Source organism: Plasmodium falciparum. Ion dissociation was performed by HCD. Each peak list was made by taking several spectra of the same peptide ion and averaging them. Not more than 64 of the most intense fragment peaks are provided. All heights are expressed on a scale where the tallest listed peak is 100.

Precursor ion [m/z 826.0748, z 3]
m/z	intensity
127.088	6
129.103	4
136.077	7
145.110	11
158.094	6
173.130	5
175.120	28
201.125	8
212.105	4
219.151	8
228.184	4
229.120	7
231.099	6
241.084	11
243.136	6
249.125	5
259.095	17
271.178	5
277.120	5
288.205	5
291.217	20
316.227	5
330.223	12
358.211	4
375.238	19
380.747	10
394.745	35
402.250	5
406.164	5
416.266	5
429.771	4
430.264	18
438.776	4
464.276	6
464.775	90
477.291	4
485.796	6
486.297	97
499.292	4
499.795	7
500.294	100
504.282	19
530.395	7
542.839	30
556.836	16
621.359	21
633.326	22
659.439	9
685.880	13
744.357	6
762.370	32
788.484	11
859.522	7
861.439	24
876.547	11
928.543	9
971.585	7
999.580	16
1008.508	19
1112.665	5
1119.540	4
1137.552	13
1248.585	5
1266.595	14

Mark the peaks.
175.12	y1 +R
288.21	y2 +I
375.24	y3 +S
504.28	y4 +E
633.33	y5 +E
762.37	y6 +E
861.44	y7 +V
1008.51	y8 +F
1137.55	y9 +E
1266.60	y10 +E
530.40	b2 +(itraq4)-LK(itraq4)
659.44	b3 +E
330.22	b3^2
788.48	b4 +E
394.75	b4^2
859.52	b5 +A
430.26	b5^2
158.09	y1-17
271.18	y2-17
358.21	y3-17
744.36	y6-18
1119.54	y9-18
1248.59	y10-18
928.54	b6-98
464.78	b6-98^2
999.58	b7-98
500.29	b7-98^2
1112.67	b8-98
556.84	b8-98^2
621.36	b9-98^2
685.88	b10-98^2
173.13	internal SI-28
201.13	internal SI
229.12	internal VE
231.10	internal EE-28
241.08	internal EE-18
243.14	internal IE
249.13	internal EF-28
259.10	internal EE
277.12	internal EF
402.25	internal K(itraq4)E
406.16	internal EEF
145.11	cleaved tag

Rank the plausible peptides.
  (itraq4)-LK(itraq4)EEAS(ph)AIEEFVEEESIR (prob. 0.99)

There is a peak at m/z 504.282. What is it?
The identity of the m/z 504.282 peak is y4: the last 4 residues (ESIR), charge 1+.

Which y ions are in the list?
y1, y2, y3, y4, y5, y6, y7, y8, y9 and y10.

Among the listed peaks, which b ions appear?
b2, b3, b4 and b5.